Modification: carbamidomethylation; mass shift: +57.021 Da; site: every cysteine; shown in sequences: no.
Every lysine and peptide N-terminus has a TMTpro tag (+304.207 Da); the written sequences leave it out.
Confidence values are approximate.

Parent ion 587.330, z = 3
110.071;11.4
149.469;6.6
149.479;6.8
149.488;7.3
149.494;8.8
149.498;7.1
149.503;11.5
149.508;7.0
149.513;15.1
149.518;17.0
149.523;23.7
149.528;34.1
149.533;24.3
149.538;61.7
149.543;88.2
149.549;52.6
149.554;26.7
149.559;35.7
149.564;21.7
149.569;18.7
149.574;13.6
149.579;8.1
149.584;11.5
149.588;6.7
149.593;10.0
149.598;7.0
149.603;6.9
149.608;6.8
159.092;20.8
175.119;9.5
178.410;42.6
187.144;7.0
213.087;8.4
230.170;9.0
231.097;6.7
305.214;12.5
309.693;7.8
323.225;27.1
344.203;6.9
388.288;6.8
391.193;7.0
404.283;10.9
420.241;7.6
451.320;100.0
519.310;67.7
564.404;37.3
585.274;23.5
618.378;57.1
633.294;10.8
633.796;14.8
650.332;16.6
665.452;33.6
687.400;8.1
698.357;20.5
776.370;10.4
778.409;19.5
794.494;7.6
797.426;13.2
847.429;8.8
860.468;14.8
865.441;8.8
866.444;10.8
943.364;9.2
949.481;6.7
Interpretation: VDVCSTETLK (0.99)
Elemental formula: C63[13C]14H132N14[15N]4O25S; Matched intensity: 29%; Protein match: Regulation of nuclear pre-mRNA domain-containing protein 2 (RPRD2, Q5VT52); Location: 219-228; Protein's organism: Homo sapiens; Order not fixed by the main ion series: none
Peak annotations: 451.320 y_1 | 564.404 y_2 | 665.452 y_3 | 794.494 y_4 | 404.283 b_1 | 519.310 b_2 | 618.378 b_3 | 778.409 b_4 | 865.441 b_5 | 847.429 b_5-H2O | 305.214 intact tag

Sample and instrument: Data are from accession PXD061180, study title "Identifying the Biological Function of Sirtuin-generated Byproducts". The sample comes from Homo sapiens. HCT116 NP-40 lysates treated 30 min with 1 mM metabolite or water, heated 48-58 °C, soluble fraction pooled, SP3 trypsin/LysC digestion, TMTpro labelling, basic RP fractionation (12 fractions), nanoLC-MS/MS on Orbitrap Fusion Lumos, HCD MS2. Sample conditions: strain: HCT116; material: cell lysate; extract: soluble fraction after 48-58 °C heat gradient; multiplexed treatments: water control, O-acetyl-ADP-ribose, ADP-ribose, nicotinamide, NAD, AMP (1 mM each). Proteins were digested with trypsin. Spectra were recorded on Orbitrap Fusion Lumos using HCD fragmentation.